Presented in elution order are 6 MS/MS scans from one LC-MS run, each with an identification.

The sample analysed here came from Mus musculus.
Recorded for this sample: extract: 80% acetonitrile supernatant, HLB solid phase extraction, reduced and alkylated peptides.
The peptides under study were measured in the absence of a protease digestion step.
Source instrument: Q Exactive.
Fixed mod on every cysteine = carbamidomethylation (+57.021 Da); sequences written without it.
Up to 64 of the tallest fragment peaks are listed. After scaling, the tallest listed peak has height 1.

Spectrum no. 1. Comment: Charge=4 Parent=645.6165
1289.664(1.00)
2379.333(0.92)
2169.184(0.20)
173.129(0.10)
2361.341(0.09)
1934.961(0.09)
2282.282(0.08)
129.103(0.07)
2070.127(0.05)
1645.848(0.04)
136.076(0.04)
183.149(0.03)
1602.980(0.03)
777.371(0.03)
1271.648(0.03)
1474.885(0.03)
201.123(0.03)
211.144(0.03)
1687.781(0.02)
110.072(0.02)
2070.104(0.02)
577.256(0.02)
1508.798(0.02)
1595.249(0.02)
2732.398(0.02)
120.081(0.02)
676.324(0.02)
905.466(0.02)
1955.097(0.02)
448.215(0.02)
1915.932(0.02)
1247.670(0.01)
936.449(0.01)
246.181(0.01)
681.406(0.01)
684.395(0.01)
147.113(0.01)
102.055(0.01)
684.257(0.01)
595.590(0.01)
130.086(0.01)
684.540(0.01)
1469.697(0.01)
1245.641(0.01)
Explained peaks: 448.215 = y4, 577.256 = y5 +E, 676.324 = y6 +V, 777.371 = y7 +T, 905.466 = y8 +K, 1955.097 = y17, 2070.127 = y18 +D, 2169.184 = y19 +V, 2282.282 = y20 +L, 2379.333 = y21 +P, 595.590 = y21^4, 201.123 = b2 +SL, 173.129 = a2, 183.149 = internal LP-CO, 211.144 = internal LP, 102.055 = imm E, 110.072 = imm H
Top hit: SLPLVDTHSKRTLLIKTVETRDG
Confidence: 0.90
Calculated monoisotopic mass: 2578.4442 Da
Intensity explained: 49%
Source protein: Vimentin (Vim, P20152)
Taxon: Mus musculus
Measured neutral mass: 2578.437 Da

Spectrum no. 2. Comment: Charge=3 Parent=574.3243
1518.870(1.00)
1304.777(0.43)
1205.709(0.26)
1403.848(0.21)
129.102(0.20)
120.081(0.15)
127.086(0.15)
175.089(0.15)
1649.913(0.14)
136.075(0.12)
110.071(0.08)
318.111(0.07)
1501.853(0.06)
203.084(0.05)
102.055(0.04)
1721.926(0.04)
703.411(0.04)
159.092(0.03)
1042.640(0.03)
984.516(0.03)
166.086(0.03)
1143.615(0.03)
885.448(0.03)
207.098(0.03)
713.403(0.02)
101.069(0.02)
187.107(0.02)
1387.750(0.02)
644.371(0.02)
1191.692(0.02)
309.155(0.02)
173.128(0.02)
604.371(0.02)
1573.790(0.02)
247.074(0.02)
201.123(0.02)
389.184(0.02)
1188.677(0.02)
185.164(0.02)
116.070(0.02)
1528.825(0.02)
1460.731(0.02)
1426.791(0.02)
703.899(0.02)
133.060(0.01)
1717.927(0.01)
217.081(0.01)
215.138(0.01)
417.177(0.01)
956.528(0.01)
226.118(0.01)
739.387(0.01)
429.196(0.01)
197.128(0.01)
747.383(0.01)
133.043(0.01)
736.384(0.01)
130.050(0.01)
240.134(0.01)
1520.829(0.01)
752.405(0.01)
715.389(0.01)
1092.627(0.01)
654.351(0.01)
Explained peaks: 1042.640 = y9, 1205.709 = y10 +Y, 1304.777 = y11 +V, 1403.848 = y12 +V, 1518.870 = y13 +D, 1649.913 = y14 +M, 203.084 = b2 +AM, 318.111 = b3 +D, 417.177 = b4 +V, 215.138 = y2-H2O, 713.403 = y6-NH3, 1188.677 = y10-NH3, 644.371 = y11-NH3^2, 1501.853 = y13-NH3, 175.089 = a2, 389.184 = a4, 247.074 = internal MD, 136.075 = imm Y
Top hit: AMDVVYALKRQGRTL
Confidence: 0.90
Calculated monoisotopic mass: 1719.9454 Da
Intensity explained: 66%
Measured neutral mass: 1719.951 Da

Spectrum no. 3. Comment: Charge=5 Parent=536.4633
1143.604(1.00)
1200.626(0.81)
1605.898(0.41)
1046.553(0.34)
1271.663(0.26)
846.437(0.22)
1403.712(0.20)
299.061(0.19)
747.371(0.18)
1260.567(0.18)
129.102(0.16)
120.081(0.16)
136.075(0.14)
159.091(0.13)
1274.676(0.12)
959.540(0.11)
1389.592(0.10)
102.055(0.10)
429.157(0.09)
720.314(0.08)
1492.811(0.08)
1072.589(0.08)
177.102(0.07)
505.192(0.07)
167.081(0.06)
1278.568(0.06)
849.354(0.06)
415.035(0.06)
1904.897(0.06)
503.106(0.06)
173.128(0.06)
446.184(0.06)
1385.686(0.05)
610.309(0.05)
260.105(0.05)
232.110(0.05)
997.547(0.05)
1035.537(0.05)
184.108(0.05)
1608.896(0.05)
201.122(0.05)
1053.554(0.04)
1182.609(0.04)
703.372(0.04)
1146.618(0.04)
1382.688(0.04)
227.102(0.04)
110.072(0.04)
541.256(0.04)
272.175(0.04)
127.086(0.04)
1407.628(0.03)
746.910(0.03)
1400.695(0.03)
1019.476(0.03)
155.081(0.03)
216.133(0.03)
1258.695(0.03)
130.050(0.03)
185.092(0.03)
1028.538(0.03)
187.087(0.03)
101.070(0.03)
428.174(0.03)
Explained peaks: 610.309 = y4, 747.371 = y5 +H, 846.437 = y6 +V, 1046.553 = y8 +SI, 1143.604 = y9 +P, 1200.626 = y10 +G, 1271.663 = y11 +A, 1400.695 = y12 +E, 1904.897 = y16, 260.105 = b2 +QM, 446.184 = b3 +W, 1278.568 = b10, 1407.628 = b11 +E, 1028.538 = y8-H2O, 1182.609 = y10-H2O, 1382.688 = y12-H2O, 428.174 = b3-H2O, 429.157 = b3-NH3, 541.256 = b4-H2O, 1260.567 = b10-H2O, 101.070 = a1, 232.110 = a2, 127.086 = internal GP-CO, 155.081 = internal GP, 167.081 = internal PS-H2O, 173.128 = internal IS-CO, 185.092 = internal PS, 201.122 = internal IS, 216.133 = internal SK, 227.102 = internal PE, 505.192 = internal PEYD, 102.055 = imm E, 110.072 = imm H, 120.081 = imm F, 136.075 = imm Y, 159.091 = imm W
Top hit: QMWISKPEYDEAGPSIVHRKCF
Confidence: 0.99
Calculated monoisotopic mass: 2677.2781 Da
Intensity explained: 66%
Source protein: Actin, gamma-enteric smooth muscle (Actg2, P63268)
Taxon: Mus musculus
Measured neutral mass: 2677.280 Da

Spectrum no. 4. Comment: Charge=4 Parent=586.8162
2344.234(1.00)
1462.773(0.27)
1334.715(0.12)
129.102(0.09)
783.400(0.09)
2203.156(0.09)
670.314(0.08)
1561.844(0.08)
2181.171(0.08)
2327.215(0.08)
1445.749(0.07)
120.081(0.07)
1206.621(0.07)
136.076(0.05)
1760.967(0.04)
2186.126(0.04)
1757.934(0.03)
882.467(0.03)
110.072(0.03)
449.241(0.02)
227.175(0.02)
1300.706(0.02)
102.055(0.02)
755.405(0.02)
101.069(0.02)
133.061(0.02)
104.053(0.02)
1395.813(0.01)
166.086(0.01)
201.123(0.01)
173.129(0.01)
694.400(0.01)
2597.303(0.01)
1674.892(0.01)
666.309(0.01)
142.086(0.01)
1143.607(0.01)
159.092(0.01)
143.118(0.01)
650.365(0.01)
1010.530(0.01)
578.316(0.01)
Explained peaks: 1206.621 = y10, 1334.715 = y11 +K, 1462.773 = y12 +Q, 1561.844 = y13 +V, 2203.156 = y18, 142.086 = b1 +(ac)-V, 670.314 = b5, 783.400 = b6 +L, 882.467 = b7 +V, 1010.530 = b8 +Q, 1445.749 = y12-NH3, 2186.126 = y18-NH3, 755.405 = a6, 2344.234 = prec, 102.055 = imm E, 136.076 = imm Y
Top hit: (ac)-VDREQLVQKARLAEQAERY
Confidence: 0.90
Calculated monoisotopic mass: 2343.2295 Da
Intensity explained: 75%
Source protein: 14-3-3 protein gamma (Ywhag, P61982)
Taxon: Mus musculus
Measured neutral mass: 2343.236 Da

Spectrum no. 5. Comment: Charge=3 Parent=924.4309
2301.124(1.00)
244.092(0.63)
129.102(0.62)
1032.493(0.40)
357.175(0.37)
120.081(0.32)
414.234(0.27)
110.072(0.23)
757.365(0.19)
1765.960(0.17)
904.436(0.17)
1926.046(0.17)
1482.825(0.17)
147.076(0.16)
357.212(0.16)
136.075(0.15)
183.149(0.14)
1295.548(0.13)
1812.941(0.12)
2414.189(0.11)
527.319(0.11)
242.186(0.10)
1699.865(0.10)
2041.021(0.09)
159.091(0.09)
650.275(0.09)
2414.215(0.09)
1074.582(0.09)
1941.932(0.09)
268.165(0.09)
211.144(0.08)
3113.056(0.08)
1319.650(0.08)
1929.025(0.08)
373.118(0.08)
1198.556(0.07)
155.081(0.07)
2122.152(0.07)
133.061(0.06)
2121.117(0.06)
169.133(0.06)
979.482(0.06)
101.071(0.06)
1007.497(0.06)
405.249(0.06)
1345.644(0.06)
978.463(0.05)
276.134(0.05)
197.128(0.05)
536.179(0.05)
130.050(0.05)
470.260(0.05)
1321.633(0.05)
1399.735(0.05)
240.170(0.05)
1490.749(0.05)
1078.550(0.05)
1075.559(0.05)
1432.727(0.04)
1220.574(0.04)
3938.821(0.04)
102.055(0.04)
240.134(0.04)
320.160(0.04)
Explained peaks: 650.275 = y5, 978.463 = y9, 1295.548 = y12 +GME, 757.365 = b6, 904.436 = b7 +F, 1032.493 = b8 +Q, 1198.556 = b10-H2O, 1345.644 = b11-H2O, 101.071 = imm Q, 102.055 = imm E, 110.072 = imm H, 120.081 = imm F, 136.075 = imm Y
Top hit: RCPETLFQPSFIGMESAGIHETTY
Confidence: 0.90
Calculated monoisotopic mass: 2770.2731 Da
Intensity explained: 23%
Measured neutral mass: 2770.271 Da
Probable second peptide in the scan: DVGSYQEKVDVVLGPIQ [z=2] - 147.076 = y1, 357.212 = y3, 414.234 = y4, 527.319 = y5, 1220.574 = b11, 1319.650 = b12, 1432.727 = b13

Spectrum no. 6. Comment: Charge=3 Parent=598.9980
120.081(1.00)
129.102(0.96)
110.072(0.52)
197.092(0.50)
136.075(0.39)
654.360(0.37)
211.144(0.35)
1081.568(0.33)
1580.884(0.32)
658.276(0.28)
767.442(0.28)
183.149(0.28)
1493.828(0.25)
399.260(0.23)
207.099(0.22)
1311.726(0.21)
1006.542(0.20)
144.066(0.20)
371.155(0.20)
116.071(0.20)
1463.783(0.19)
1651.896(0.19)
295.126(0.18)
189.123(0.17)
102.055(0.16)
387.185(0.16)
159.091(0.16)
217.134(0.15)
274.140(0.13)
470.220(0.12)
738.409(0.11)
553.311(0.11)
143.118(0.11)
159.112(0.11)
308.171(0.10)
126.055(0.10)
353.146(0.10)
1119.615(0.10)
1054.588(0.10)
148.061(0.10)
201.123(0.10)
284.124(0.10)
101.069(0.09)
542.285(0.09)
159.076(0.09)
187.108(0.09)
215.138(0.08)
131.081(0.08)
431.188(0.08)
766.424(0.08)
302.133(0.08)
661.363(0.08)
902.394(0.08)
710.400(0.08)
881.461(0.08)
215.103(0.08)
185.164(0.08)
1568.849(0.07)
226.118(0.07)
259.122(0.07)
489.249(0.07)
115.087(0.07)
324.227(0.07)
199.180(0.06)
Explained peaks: 189.123 = y2 +IG, 399.260 = y4 +PL, 1580.884 = y15, 144.066 = b1 +(ac)-T, 215.103 = b2 +A, 302.133 = b3 +S, 197.092 = b2-H2O, 284.124 = b3-H2O, 371.155 = b4-H2O, 470.220 = b5-H2O, 116.071 = a1, 187.108 = a2, 274.140 = a3, 324.227 = internal PLI, 101.069 = imm Q, 110.072 = imm H
Top hit: (ac)-TASSVLLHTGQKMPLIG
Confidence: 0.90
Calculated monoisotopic mass: 1793.9710 Da
Intensity explained: 26%
Measured neutral mass: 1793.972 Da